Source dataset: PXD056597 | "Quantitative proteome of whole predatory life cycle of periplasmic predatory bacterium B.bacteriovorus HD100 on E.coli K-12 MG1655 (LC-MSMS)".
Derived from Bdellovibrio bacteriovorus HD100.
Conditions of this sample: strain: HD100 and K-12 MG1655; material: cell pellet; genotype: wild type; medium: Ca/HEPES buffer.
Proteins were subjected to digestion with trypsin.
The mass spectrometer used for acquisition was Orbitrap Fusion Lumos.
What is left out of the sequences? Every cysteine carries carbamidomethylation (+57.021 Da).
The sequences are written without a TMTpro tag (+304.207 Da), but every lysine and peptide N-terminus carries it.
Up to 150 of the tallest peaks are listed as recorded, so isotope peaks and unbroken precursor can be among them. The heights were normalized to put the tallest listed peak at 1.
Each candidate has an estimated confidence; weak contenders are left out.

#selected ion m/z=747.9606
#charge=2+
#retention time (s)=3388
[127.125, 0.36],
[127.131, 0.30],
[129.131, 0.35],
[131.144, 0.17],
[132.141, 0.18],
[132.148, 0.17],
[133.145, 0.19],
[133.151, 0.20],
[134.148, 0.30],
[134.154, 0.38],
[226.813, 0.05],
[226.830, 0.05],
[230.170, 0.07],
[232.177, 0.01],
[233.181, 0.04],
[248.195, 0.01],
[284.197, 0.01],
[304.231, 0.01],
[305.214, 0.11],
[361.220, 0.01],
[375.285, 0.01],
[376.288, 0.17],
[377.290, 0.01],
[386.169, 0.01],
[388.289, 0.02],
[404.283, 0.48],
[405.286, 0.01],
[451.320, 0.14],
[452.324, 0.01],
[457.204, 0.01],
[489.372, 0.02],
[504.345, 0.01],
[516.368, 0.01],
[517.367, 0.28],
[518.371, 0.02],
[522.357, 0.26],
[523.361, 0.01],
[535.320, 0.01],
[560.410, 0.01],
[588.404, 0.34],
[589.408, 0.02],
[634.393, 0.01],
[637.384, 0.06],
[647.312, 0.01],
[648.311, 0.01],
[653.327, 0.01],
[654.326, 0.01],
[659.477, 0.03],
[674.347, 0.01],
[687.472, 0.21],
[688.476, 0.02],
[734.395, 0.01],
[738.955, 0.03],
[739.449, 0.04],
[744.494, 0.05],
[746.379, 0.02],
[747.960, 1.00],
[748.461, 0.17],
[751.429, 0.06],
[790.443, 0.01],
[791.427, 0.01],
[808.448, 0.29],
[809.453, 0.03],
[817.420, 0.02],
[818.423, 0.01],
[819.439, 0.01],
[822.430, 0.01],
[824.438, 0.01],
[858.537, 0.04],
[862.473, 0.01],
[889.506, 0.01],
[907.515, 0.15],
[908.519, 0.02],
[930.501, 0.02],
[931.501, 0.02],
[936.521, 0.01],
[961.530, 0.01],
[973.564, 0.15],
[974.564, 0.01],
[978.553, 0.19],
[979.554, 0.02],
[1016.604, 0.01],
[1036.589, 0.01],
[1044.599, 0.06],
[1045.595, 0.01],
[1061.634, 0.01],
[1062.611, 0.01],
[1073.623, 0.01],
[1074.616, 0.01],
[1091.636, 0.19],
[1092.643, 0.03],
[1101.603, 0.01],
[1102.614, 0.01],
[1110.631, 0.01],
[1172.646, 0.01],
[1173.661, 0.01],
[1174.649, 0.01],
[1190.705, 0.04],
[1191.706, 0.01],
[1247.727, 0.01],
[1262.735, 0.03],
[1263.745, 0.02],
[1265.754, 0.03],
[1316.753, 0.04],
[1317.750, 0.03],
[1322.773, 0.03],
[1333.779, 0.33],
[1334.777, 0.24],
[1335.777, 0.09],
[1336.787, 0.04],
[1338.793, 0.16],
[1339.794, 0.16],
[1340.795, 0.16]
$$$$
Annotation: [(451.320, "y1"), (522.357, "y2"), (637.384, "y3"), (751.429, "y4"), (808.448, "y5"), (907.515, "y6"), (978.553, "y7"), (1091.636, "y8"), (404.283, "b1"), (517.367, "b2"), (588.404, "b3"), (687.472, "b4"), (744.494, "b5"), (858.537, "b6"), (973.564, "b7"), (1044.599, "b8"), (504.345, "y2-H2O"), (734.395, "y4-NH3"), (790.443, "y5-H2O"), (791.427, "y5-NH3"), (889.506, "y6-H2O"), (961.530, "y7-NH3"), (1073.623, "y8-H2O"), (376.288, "a1"), (489.372, "a2"), (560.410, "a3"), (659.477, "a4"), (1016.604, "a8"), (738.955, "parent-H2O 2+"), (739.449, "parent-NH3 2+"), (747.960, "parent 2+"), (284.197, "internal-IAV"), (386.169, "internal-VGND"), (305.214, "whole tag"), (127.125, "tag reporter"), (127.131, "tag reporter"), (129.131, "tag reporter"), (131.144, "tag reporter"), (132.141, "tag reporter"), (132.148, "tag reporter"), (133.145, "tag reporter"), (133.151, "tag reporter"), (134.148, "tag reporter"), (134.154, "tag reporter"), (377.290, "a1 iso1"), (405.286, "b1 iso1"), (452.324, "y1 iso1"), (518.371, "b2 iso1"), (523.361, "y2 iso1"), (589.408, "b3 iso1"), (688.476, "b4 iso1"), (748.461, "parent 2+ iso1"), (809.453, "y5 iso1"), (908.519, "y6 iso1"), (974.564, "b7 iso1"), (979.554, "y7 iso1"), (1045.595, "b8 iso1"), (1092.643, "y8 iso1")]
Potential peptides:
1. VIAVGNDAK (0.99)
Mods: only the fixed ones
Chemical formula: C54[13C]14H117N13[15N]4O19
Calculated monoisotopic mass: 1493.9063 Da
Precursor error: +0.2 ppm
Explained intensity: 79%
Bonds covered: 8 of 8
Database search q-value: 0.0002
Source protein: Cell shape-determining protein MreB (mreB, Q6MMA0)
Position in protein: 54-62